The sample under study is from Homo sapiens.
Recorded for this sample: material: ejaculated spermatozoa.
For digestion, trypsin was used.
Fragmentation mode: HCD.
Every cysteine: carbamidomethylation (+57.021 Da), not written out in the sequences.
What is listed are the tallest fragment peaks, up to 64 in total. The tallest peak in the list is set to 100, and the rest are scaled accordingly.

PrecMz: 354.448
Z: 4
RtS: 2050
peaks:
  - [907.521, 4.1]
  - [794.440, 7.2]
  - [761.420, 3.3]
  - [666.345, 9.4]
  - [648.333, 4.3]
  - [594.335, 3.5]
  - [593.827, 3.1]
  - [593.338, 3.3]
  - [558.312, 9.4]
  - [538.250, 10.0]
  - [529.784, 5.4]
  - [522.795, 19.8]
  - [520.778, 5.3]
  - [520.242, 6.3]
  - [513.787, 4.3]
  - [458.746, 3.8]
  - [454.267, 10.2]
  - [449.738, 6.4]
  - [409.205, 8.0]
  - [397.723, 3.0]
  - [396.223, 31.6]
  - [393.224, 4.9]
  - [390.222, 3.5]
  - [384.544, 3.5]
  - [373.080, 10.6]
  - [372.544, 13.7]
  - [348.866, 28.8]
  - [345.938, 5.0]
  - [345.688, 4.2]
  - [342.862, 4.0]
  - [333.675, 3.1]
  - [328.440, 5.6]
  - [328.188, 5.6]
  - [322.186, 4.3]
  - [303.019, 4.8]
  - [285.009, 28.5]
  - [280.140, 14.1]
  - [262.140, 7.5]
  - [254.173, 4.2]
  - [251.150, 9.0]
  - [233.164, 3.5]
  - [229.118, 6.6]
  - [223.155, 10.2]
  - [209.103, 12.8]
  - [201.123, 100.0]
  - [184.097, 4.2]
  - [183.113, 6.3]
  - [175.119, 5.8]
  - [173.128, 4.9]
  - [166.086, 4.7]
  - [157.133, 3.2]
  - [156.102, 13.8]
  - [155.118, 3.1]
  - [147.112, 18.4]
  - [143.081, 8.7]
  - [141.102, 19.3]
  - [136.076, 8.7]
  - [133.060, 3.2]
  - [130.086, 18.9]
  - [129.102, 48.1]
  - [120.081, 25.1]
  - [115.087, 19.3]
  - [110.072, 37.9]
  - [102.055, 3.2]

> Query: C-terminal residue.
That is lysine (K).

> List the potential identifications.
- DIAAHIKKEFDK, probability 99%

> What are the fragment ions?
| m/z | ion |
|---|---|
| 102.055 | Imm-E |
| 110.072 | Imm-H |
| 115.087 | internal AA-CO |
| 120.081 | Imm-F |
| 129.102 | y1-H2O |
| 130.086 | y1-NH3 |
| 143.081 | internal AA |
| 147.112 | y1 |
| 201.123 | a2 |
| 209.103 | internal AH |
| 223.155 | internal HI-CO |
| 229.118 | b2 |
| 251.150 | internal HI |
| 262.140 | y2 |
| 280.140 | internal AAH |
| 322.186 | internal AHI |
| 333.675 | y5^2+ |
| 348.866 | y8^3+ |
| 372.544 | y9^3+ |
| 393.224 | internal IAAH |
| 396.223 | y10^3+ |
| 397.723 | y6^2+ |
| 409.205 | y3 |
| 454.267 | y7^2+ |
| 513.787 | y8-H2O^2+ |
| 520.242 | y4-H2O |
| 522.795 | y8^2+ |
| 538.250 | y4 |
| 558.312 | y9^2+ |
| 593.827 | y10^2+ |
| 648.333 | y5-H2O |
| 666.345 | y5 |
| 794.440 | y6 |
| 907.521 | y7 |

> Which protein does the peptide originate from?
Dynein light chain 1, cytoplasmic (DYNLL1, P63167), residues 37 to 48.

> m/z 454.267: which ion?
The m/z 454.267 peak is y7^2+, meaning the last 7 residues (IKKEFDK), charge 2+.